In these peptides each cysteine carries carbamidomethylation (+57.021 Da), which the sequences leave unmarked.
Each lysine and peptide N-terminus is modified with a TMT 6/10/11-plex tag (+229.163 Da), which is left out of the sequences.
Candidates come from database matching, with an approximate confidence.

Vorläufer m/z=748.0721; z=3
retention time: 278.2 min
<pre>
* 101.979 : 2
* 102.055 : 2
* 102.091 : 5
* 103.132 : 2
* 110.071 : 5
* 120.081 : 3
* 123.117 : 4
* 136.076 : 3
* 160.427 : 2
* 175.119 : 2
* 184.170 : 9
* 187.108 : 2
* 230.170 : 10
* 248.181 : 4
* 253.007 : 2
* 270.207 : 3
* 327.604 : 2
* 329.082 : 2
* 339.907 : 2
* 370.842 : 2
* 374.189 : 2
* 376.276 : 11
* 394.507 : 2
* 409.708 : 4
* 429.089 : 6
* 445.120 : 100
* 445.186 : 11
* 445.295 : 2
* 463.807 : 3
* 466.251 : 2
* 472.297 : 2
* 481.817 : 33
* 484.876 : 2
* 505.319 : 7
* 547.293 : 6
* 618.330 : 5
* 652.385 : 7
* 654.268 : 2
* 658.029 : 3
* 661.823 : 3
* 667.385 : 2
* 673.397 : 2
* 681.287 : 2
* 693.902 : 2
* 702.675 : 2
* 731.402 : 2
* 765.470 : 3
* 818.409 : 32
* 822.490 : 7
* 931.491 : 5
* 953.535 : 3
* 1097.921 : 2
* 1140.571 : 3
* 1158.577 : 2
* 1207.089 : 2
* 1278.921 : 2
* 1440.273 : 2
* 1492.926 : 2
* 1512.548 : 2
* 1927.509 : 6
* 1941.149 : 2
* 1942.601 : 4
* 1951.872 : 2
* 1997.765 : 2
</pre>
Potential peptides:
1) STEAEALASSLMGLFEK	99%
Calculated mass: 2241.1968 Da | Taxon: Homo sapiens | Observed mass: 2241.194 Da | Specificity: one end was not made by the enzyme | Order not shown by the fragments: S1-E3, E5-A6, A8-L11
Annotated peaks: 376.276: y1; 505.319: y2; 652.385: y3; 765.470: y4; 822.490: y5; 953.535: y6; 547.293: b3; 618.330: b4; 818.409: b6; 931.491: b7; 1158.577: b10-H2O; 102.055: immonium E; 120.081: immonium F; 230.170: intact tag

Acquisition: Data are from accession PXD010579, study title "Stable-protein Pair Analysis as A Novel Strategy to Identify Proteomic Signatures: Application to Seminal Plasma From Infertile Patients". Organism of origin: Homo sapiens. Sample conditions: material: seminal plasma. Proteolysis: trypsin. Instrument: LTQ Orbitrap Velos (fragmentation by HCD).